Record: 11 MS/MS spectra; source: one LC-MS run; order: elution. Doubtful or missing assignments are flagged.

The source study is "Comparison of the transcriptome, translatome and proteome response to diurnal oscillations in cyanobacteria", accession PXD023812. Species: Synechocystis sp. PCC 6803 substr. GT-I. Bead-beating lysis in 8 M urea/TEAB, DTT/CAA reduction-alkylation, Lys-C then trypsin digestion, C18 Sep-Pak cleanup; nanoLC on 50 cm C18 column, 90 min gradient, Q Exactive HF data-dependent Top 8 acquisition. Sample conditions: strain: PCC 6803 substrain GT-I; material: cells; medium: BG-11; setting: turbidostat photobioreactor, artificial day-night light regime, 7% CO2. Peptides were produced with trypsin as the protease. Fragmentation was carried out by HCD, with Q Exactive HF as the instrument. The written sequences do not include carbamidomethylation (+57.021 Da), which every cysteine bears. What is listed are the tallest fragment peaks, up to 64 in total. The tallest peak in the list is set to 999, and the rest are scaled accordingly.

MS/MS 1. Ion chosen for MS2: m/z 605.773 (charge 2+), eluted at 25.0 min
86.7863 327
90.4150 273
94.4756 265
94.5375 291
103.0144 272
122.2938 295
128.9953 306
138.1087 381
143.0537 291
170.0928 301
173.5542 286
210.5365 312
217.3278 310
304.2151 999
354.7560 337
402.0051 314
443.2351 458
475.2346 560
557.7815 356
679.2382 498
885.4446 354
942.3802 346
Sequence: none found

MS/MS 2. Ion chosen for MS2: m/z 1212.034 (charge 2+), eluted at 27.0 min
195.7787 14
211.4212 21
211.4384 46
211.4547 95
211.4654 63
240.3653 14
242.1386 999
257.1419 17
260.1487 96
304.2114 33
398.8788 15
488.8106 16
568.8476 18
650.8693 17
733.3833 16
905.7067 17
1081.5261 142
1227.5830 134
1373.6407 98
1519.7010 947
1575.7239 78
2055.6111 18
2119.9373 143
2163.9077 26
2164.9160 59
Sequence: no reliable match

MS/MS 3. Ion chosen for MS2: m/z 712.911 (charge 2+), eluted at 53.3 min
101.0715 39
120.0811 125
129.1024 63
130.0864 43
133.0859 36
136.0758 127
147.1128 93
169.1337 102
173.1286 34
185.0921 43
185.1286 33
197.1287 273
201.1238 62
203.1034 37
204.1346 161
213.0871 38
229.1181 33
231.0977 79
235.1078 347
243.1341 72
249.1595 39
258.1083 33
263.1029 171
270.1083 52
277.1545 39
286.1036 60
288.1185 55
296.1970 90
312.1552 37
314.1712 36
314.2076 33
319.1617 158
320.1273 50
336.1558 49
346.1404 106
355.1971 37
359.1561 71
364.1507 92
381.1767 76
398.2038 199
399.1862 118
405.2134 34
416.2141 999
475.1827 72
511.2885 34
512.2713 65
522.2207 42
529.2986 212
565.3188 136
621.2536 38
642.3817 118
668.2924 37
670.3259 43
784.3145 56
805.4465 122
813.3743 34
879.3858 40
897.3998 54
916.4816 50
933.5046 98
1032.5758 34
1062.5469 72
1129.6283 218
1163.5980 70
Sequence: not identified

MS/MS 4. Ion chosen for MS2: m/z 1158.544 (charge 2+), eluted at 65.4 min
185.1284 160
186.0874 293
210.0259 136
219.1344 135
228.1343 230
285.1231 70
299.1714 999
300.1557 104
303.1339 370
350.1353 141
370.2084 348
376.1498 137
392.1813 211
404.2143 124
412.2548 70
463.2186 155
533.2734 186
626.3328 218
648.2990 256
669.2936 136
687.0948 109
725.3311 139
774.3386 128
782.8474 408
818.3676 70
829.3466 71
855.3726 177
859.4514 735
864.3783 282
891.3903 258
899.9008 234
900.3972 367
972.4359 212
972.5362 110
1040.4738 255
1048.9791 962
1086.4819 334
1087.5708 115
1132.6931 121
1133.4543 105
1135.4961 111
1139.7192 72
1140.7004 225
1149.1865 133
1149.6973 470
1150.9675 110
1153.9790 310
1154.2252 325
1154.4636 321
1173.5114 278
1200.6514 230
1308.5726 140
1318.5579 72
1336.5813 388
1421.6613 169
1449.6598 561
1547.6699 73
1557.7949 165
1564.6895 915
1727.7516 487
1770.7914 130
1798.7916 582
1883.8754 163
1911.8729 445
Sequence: no reliable match

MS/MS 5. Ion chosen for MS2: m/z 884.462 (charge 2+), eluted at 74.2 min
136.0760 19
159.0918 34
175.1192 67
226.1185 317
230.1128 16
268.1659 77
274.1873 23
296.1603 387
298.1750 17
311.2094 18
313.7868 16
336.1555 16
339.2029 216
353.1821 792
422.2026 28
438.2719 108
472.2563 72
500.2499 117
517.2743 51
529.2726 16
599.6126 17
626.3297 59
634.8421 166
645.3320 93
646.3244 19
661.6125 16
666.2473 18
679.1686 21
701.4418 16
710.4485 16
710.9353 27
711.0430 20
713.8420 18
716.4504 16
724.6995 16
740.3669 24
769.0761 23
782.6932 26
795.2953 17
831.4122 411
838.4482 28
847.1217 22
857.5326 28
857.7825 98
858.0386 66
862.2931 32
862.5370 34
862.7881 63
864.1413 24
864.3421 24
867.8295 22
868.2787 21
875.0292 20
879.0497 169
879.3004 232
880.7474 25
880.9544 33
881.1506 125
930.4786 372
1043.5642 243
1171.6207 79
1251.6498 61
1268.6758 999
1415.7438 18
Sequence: none found

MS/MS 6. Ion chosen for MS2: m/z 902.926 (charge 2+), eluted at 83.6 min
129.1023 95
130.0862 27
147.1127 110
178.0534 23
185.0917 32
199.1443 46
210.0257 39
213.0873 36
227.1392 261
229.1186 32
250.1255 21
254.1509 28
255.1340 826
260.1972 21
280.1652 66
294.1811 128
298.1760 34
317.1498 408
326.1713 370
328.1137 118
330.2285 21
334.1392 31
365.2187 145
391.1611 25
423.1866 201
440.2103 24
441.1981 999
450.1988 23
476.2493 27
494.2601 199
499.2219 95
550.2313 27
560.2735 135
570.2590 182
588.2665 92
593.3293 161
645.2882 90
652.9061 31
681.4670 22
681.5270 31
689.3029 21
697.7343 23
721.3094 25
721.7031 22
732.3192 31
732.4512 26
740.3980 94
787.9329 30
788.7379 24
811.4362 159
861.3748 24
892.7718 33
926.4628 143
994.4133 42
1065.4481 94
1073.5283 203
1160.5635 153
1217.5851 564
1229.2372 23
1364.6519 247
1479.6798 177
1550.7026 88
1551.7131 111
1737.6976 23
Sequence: unidentified

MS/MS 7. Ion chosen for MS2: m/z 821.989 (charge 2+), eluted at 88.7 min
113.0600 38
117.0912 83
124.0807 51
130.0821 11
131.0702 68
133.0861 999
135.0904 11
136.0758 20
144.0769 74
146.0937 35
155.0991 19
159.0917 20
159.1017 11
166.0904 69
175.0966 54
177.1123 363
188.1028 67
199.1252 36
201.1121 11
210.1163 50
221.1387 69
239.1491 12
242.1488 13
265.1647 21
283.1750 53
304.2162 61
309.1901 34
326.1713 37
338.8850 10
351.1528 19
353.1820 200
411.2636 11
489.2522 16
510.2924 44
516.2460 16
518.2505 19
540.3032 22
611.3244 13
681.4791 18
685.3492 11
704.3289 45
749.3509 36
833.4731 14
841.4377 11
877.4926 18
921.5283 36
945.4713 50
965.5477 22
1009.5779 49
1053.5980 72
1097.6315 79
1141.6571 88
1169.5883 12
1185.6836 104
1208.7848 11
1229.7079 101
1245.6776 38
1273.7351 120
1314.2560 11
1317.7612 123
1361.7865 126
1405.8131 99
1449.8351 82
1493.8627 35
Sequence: not identified

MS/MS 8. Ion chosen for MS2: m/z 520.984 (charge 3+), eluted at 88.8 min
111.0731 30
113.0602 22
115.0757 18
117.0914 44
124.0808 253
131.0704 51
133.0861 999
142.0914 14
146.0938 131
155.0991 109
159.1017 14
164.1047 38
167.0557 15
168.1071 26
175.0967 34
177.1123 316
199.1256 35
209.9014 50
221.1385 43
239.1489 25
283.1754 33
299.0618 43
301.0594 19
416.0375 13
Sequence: unidentified

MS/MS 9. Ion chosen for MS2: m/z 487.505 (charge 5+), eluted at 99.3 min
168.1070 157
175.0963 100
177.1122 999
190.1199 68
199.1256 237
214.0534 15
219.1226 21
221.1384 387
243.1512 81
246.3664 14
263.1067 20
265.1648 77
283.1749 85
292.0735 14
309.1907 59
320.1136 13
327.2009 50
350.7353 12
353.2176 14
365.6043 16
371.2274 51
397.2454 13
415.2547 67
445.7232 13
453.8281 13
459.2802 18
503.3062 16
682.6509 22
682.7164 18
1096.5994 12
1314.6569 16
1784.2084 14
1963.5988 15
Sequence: not identified

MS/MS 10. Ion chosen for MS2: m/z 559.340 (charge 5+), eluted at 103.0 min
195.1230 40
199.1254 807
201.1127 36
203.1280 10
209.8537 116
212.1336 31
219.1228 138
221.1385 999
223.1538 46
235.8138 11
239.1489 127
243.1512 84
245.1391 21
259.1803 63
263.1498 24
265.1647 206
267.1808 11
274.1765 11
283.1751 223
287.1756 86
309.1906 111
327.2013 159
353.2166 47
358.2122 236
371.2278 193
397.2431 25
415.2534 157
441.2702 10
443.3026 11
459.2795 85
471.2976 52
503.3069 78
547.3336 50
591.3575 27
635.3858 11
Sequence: unidentified

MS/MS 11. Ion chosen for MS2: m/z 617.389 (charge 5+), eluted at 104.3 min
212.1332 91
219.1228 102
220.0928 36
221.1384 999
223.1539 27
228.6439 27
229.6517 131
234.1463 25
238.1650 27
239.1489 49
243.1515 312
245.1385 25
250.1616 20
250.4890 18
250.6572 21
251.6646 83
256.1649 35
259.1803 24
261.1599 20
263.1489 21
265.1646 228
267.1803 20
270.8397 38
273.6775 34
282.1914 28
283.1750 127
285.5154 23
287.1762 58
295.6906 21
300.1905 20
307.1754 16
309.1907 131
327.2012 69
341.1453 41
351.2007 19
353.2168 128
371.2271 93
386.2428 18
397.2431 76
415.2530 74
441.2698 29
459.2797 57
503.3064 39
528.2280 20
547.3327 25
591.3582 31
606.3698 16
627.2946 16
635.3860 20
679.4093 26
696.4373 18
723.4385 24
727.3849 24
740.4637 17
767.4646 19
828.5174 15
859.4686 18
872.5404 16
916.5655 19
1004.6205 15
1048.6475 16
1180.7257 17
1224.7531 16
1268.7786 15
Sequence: unidentified